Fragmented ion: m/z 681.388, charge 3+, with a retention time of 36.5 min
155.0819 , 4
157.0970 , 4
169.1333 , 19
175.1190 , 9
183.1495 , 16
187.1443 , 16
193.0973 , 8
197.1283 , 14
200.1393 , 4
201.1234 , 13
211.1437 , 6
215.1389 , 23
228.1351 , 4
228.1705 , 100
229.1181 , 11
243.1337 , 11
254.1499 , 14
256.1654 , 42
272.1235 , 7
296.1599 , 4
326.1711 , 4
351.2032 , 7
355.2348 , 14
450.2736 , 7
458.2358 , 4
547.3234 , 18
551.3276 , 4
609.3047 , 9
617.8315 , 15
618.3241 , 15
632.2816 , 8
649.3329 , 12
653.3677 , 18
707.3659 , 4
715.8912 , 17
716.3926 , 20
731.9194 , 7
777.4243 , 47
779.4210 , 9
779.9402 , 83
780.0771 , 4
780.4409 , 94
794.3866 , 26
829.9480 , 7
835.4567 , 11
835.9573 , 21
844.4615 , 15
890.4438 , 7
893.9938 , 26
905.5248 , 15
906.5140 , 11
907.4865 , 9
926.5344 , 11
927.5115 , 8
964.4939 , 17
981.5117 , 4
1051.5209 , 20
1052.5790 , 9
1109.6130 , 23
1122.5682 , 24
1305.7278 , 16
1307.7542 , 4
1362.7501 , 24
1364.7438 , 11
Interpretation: [Carbamidomethyl]-VVVEPVGPVGFKPETFRK - 85%
Modifications: carbamidomethylation on the N-terminus
Share of listed intensity explained: 62%
Backbone bonds with an ion: 11 of 17
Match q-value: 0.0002
From protein: Large ribosomal subunit protein mL37 (MRPL37, Q9BZE1)
Protein positions: 396-413
Taxon: Homo sapiens
Measured neutral mass: 2041.142 Da
Peak labels:
228.1705,a2
780.4409,y14++ isotope
779.9402,y14++
777.4243,y6
256.1654,b2
893.9938,y16++
1362.7501,y12
1109.6130,y9
835.9573,y15-H2O++ isotope
169.1333,int(PV-CO)
653.3677,y11++
1305.7278,y11
905.5248,y7
844.4615,y15++
254.1499,int(PVG)
355.2348,b3
197.1283,int(PV)
201.1234,int(VE-CO)
229.1181,int(VE)
835.4567,y15-H2O++
1052.5790,y8
450.2736,int(PVGPV)
351.2032,int(PVGP)
157.0970,b1
551.3276,y4
326.1711,int(VEP)
155.0819,int(GP)

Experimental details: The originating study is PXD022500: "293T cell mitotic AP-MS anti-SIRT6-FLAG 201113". The specimen is from Homo sapiens. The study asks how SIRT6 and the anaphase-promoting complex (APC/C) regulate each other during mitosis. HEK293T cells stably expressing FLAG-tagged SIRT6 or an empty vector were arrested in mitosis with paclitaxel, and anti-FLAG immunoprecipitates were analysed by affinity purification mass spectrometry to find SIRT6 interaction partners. Recorded for this sample: strain: HEK293T; material: cells; treatment: paclitaxel (mitotic arrest); time: mitosis; medium: DMEM with 10% fetal bovine serum; extract: anti-FLAG immunoprecipitation, in-gel digest. Protease used: trypsin. Measured on Q Exactive HF (HCD).